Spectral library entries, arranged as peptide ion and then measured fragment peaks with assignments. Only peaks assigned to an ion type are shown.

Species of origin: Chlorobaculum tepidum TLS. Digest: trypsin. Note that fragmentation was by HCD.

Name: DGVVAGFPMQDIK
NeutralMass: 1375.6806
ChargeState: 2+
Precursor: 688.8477
MZ: [201.106, 228.134, 229.101, 244.093, 244.129, 256.165, 260.197, 272.124, 357.159, 371.193, 375.223, 472.186, 485.275, 486.256, 503.282, 504.228, 585.271, 634.318, 713.363, 731.375, 878.445, 935.465, 1006.503, 1105.570]
rel_int: [39, 83, 52, 85, 266, 44, 123, 981, 154, 129, 69, 477, 45, 81, 119, 38, 162, 82, 54, 999, 187, 627, 682, 291]
annotation: ["internal PM-CO", "internal VAG", "internal PM", "internal QD", "a3", "internal GVV", "y2", "b3", "internal PMQ", "b4", "y3", "internal PMQD", "y4-H2O", "y4-NH3", "y4", "internal FPMQ", "internal PMQDI", "y5", "y6-H2O", "y6", "y7", "y8", "y9", "y10"]
Estimated confidence: 0.99

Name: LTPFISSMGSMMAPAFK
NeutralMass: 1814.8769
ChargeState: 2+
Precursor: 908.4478
MZ: [187.144, 201.123, 217.133, 245.128, 294.181, 358.212, 445.244, 462.271, 533.308, 939.446, 1070.479, 1157.511, 1244.544, 1245.553, 1357.634]
rel_int: [126, 93, 949, 955, 371, 148, 112, 999, 379, 268, 139, 195, 260, 264, 153]
annotation: ["a2", "internal IS", "internal PF-CO", "internal PF", "y2", "internal PFI", "y4-NH3", "y4", "y5", "y9", "y10", "y11", "y12", "y12 isotope", "y13"]
Estimated confidence: 0.99